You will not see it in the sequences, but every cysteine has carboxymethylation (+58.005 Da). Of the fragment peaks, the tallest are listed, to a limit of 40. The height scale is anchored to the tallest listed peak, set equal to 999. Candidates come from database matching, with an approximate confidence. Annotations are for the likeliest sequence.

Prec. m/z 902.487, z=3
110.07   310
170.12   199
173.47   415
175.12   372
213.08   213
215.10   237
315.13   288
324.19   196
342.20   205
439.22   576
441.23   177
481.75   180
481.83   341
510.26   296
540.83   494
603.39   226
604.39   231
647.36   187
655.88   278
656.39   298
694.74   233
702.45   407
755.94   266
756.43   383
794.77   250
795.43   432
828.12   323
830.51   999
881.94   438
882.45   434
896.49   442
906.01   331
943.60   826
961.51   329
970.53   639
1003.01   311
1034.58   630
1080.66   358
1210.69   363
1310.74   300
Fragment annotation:
mz,ion
110.07,immonium H
175.12,y_1
315.13,int. DAQ
324.19,b_3
439.22,b_4
510.26,b_5
540.83,y_9++
603.39,y_5
647.36,y_11-NH3++
655.88,y_11++
656.39,y_11++ isotope
702.45,y_6
755.94,y_13++
830.51,y_7
881.94,b_16++
896.49,precursor-H2O+++
906.01,y_16++
943.60,y_8
961.51,y_17-H2O++
970.53,y_17++
1034.58,y_18++
1080.66,y_9
1310.74,y_11
Assignment: (-17.03)-QLVDAQKENSVSITEHLQVITTLR
Probability: 0.99
Other contenders: none close
Modifications: cyclisation to pyroglutamate on the N-terminus; Molecular formula: C117H197N33O40; Monoisotopic mass: 2704.4396 Da; Matched intensity: 66%; From protein: Ankycorbin (RAI14, Q9P0K7); Protein positions: 718-741; Species: Homo sapiens; Order not fixed by the main ion series: Q1-V3, N9-V11, S12-I13, T14-E15, I20-L23

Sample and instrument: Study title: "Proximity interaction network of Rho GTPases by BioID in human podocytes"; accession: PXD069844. The sample derives from Homo sapiens. Recorded for this sample: material: immortalized podocytes, streptavidin pulldown; treatment: BioID bait Cdc42; genotype: wild type. Proteolysis was carried out with trypsin. The instrument in this experiment was Orbitrap Fusion.